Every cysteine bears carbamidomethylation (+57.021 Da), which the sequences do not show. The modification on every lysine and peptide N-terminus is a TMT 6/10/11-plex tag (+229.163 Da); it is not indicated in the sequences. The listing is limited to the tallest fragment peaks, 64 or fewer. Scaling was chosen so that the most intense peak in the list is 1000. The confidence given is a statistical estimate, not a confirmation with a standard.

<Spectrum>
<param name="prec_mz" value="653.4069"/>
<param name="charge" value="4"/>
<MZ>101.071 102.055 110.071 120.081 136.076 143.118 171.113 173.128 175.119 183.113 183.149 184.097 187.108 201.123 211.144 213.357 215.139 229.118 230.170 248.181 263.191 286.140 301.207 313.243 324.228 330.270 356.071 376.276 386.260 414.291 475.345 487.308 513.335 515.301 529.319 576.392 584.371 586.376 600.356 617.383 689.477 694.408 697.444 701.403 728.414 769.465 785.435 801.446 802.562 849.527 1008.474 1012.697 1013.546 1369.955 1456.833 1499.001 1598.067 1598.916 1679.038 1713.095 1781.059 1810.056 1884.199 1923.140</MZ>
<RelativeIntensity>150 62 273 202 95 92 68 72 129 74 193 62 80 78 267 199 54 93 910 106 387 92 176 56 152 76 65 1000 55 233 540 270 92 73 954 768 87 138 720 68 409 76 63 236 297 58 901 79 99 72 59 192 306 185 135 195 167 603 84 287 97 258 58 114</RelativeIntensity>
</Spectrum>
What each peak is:
| m/z | ion |
|---|---|
| 101.071 | Imm-Q |
| 102.055 | Imm-E |
| 143.118 | internal GL-CO |
| 171.113 | internal GL |
| 173.128 | internal TV-CO |
| 183.113 | internal TV-H2O |
| 183.149 | internal PL-CO |
| 201.123 | internal TV |
| 211.144 | internal PL |
| 215.139 | internal LT |
| 229.118 | internal LN[+0.9840] |
| 230.170 | cleaved tag |
| 286.140 | internal GLD |
| 301.207 | b1 |
| 324.228 | internal PLI |
| 376.276 | y1 |
| 414.291 | b2 |
| 475.345 | y2 |
| 487.308 | internal EK |
| 529.319 | b3 |
| 576.392 | y3 |
| 586.376 | internal VEK |
| 600.356 | b4 |
| 689.477 | y4 |
| 697.444 | internal EKPL |
| 701.403 | internal DVEK |
| 728.414 | b5 |
| 785.435 | b6 |
| 802.562 | y5 |
| 1012.697 | y7 |
| 1013.546 | b8 |
| 1369.955 | y8 |
| 1499.001 | y9 |
| 1598.067 | y10 |
| 1598.916 | b11 |
| 1713.095 | y11 |
Potential peptides:
1. ALN[+0.9840]AQGLDVEKPLILTVK 99%
PTMs: deamidation on N3
Calculated monoisotopic mass: 2609.5976 Da
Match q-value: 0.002
Protein: Desmoglein-3 (DSG3, P32926)
Taxon: Homo sapiens

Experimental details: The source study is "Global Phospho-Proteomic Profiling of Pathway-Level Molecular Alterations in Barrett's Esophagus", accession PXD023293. Source organism: Homo sapiens. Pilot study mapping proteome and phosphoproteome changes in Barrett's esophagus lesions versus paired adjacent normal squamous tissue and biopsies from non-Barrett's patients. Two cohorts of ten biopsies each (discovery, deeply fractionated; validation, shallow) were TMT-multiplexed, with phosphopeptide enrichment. Protein digestion was performed with trypsin. The instrument in this experiment was Q Exactive HF-X. These are deconvoluted peaks, so an ion of higher charge, the precursor included, can appear at its 1+ m/z.